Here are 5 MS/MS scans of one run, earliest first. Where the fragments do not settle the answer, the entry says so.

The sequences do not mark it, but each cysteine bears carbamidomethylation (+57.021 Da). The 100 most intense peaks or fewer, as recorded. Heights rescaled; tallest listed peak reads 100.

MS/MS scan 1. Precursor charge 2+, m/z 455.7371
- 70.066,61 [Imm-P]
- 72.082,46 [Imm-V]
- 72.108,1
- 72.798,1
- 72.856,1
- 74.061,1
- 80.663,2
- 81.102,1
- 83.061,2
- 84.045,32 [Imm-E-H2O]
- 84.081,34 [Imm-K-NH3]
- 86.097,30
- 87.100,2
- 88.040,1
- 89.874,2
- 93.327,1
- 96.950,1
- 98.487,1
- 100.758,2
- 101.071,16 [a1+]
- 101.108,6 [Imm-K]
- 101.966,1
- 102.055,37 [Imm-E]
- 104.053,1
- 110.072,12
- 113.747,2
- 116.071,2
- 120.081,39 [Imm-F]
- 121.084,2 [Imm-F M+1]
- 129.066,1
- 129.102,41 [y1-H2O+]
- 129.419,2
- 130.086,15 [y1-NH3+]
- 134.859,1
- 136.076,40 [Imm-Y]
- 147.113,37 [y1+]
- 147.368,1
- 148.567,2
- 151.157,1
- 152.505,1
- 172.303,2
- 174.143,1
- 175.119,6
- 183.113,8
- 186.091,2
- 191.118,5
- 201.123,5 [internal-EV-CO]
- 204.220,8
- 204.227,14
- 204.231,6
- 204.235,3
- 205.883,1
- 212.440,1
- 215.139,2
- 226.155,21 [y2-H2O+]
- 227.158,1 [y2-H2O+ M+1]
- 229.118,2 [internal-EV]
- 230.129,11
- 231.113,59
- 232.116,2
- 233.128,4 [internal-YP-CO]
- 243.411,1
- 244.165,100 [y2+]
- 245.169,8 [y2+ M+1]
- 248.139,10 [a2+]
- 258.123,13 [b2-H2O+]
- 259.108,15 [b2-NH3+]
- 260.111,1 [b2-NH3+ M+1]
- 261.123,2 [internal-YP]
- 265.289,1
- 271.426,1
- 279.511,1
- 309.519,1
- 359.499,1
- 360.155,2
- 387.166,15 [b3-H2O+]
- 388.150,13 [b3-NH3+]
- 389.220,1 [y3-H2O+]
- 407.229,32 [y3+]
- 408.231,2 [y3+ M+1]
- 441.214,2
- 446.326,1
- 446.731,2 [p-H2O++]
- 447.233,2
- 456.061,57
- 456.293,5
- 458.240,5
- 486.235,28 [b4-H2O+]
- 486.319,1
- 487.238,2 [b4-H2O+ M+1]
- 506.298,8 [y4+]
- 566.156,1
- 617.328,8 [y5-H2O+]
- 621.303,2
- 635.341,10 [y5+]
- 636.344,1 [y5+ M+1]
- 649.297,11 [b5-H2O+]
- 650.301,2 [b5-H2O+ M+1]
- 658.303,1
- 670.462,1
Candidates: {"QFEVYPK": 0.95}
Order not shown by the fragments: Q1-F2

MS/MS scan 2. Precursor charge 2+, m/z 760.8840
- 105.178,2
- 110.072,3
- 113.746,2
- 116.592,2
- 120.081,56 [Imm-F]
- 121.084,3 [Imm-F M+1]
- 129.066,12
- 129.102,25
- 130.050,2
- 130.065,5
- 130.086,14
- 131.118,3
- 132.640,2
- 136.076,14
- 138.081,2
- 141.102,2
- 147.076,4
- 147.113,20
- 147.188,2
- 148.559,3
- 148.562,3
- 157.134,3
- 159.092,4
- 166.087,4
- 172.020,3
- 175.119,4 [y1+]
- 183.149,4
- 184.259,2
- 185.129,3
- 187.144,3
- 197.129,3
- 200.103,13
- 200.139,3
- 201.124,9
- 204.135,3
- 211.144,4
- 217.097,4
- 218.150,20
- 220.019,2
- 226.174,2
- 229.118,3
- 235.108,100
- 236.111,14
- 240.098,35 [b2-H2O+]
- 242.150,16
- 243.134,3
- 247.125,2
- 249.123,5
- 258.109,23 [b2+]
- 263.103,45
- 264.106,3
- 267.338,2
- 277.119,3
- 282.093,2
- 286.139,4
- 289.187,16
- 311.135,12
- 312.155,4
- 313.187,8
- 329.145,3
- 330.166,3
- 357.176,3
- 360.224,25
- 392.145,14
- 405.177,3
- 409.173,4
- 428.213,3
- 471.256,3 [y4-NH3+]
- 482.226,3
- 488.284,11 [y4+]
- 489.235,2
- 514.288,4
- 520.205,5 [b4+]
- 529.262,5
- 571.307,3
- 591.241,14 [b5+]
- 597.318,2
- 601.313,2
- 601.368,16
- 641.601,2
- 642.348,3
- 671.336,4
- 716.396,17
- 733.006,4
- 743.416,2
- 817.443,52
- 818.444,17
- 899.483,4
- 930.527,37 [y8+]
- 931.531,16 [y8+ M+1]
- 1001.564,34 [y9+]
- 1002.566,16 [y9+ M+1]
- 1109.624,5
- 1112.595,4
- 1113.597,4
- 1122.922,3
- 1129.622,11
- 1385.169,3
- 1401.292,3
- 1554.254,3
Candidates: {"EQDFAVELTEIAR": 0.35}

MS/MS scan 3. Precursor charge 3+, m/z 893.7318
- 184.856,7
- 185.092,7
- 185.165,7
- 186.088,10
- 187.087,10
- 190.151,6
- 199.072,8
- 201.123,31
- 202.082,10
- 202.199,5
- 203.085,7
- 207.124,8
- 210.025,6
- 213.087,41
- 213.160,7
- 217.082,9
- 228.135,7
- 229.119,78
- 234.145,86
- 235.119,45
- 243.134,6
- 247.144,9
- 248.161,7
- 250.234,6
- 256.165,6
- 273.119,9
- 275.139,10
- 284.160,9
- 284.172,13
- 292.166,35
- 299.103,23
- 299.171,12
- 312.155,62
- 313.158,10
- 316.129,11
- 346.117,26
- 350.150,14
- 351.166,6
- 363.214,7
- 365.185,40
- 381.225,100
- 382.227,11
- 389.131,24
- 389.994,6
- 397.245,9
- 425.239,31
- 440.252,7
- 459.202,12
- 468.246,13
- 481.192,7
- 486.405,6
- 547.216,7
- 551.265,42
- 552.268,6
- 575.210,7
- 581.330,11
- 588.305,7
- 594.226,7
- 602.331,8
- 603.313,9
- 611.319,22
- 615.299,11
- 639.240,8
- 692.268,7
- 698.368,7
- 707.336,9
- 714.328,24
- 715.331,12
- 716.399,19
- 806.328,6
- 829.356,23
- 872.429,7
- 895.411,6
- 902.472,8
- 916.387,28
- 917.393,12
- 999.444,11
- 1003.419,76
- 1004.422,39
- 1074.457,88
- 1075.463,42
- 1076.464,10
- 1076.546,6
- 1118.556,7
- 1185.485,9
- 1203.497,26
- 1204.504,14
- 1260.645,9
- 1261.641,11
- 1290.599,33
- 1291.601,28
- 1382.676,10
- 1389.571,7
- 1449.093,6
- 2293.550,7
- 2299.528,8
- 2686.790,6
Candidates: no reliable match

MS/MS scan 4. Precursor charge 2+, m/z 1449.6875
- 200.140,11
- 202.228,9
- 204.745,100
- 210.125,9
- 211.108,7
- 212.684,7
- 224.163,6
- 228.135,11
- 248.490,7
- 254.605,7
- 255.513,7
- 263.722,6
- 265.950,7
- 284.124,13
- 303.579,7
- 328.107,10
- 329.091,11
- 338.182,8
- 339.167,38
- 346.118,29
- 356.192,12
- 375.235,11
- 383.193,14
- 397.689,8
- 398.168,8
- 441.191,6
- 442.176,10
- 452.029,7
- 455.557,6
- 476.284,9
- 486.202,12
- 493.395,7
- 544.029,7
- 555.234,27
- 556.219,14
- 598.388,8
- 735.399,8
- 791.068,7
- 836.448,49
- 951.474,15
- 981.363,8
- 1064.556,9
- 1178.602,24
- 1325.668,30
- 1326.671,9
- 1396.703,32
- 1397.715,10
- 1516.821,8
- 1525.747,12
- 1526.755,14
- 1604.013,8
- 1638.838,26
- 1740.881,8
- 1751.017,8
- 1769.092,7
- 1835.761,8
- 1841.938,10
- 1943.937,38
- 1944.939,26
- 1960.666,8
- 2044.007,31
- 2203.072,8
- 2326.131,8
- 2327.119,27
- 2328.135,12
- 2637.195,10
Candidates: no peptide assigned

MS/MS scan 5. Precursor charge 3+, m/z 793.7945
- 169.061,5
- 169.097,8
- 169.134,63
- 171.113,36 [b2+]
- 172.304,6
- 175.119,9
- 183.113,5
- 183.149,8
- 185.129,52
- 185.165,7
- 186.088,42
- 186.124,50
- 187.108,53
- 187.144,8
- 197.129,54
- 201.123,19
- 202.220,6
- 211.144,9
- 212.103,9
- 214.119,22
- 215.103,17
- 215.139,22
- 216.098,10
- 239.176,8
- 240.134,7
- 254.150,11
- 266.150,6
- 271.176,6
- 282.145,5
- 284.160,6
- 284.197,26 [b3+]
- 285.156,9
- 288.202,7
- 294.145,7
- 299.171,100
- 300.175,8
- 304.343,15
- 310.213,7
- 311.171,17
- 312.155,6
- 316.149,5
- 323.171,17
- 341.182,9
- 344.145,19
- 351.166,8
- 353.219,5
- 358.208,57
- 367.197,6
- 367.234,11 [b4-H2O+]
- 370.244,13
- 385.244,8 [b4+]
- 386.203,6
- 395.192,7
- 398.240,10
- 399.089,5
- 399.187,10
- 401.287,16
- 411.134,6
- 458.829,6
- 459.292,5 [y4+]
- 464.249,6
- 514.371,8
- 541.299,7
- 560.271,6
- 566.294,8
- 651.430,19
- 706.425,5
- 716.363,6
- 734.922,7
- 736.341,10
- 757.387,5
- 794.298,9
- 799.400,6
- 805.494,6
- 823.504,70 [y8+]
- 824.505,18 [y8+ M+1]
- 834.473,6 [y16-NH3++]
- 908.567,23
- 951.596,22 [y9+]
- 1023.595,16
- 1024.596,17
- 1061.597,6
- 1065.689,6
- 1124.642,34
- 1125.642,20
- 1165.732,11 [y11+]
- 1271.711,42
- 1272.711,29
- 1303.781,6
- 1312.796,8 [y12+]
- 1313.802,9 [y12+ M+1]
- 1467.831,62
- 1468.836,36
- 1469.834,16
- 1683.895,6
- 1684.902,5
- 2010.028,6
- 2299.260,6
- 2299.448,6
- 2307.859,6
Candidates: {"GLLTNPVSDGIFTIKPPGLNVVK": 0.90}
Order not shown by the fragments: G1-L2, N5-I11, T13-I14, P16-L19, N20-K23

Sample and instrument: The protease used was trypsin. Instrument: Q Exactive.